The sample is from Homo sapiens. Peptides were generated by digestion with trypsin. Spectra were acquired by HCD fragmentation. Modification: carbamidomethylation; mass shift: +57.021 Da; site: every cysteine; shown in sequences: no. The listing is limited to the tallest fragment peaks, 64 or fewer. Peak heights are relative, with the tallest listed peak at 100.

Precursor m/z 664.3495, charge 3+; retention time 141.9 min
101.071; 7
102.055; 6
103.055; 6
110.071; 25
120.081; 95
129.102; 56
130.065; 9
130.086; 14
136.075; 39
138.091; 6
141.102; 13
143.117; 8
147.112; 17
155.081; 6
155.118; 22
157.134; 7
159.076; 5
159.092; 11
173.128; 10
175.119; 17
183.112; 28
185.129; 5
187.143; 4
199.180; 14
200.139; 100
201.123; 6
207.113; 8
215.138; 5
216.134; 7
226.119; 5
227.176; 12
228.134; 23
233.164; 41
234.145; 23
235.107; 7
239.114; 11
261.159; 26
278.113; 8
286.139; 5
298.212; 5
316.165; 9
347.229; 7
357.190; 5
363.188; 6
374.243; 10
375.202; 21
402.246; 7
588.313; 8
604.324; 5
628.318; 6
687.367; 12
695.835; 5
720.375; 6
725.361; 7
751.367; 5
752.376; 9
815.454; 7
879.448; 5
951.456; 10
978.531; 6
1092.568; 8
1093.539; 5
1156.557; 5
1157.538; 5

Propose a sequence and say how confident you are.
- NLFILAYNYKM(+15.99)EQISK (high)

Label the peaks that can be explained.
Imm-Q	101.071
Imm-E	102.055
Imm-F	120.081
y1-H2O	129.102
y1-NH3	130.086
Imm-Y	136.075
y1	147.112
internal LA-CO	157.134
internal IS-CO	173.128
internal IS-H2O	183.112
internal LA	185.129
internal IL-CO	199.180
a2	200.139
internal IS	201.123
internal AY-CO	207.113
y2-H2O	216.134
internal IL	227.176
b2	228.134
internal LF-CO	233.164
y2	234.145
internal AY	235.107
internal LF	261.159
internal YN	278.113
internal ILA	298.212
y3	347.229
b3-H2O	357.190
internal LFI	374.243
b3	375.202
y5	604.324
y6-CH4SO	687.367
y11^2+	695.835
y12-CH4SO^2+	720.375
y6	751.367
y12^2+	752.376
y7-CH4SO	815.454
y7	879.448
y9-CH4SO	1092.568
y9	1156.557

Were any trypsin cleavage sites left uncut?
1, on the C-terminal side of K10.

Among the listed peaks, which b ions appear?
b2 and b3.